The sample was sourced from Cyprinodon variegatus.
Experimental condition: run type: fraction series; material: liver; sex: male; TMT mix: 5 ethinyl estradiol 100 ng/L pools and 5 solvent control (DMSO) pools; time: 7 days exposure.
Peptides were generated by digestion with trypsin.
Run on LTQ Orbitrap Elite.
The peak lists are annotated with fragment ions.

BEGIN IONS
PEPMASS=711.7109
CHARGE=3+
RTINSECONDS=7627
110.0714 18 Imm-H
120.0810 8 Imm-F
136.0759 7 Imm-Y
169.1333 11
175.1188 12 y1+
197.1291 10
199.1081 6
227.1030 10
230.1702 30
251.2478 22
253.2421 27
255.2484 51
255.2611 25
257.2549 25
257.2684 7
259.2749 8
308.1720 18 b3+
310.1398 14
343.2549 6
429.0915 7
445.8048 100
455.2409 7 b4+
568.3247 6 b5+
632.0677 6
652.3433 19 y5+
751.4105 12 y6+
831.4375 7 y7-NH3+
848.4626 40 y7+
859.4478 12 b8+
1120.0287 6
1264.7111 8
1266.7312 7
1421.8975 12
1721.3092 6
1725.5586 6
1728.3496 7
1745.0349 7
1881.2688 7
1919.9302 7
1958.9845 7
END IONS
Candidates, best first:
* VAHFLSGFPETVPVYTVNR - probable
PTMs: none
Elemental formula: C100H149N25O27
Theoretical neutral mass: 2132.1055 Da
Precursor mass error: +2.5 ppm
Backbone bonds with an ion: 8 of 18
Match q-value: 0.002
From protein: Acetyl-CoA acyltransferase 1 (A0A3Q2CLQ9)
Organism: Cyprinodon variegatus
Residues the ladder does not order: V1-H3, S6-F8, P9-V12, Y15-N18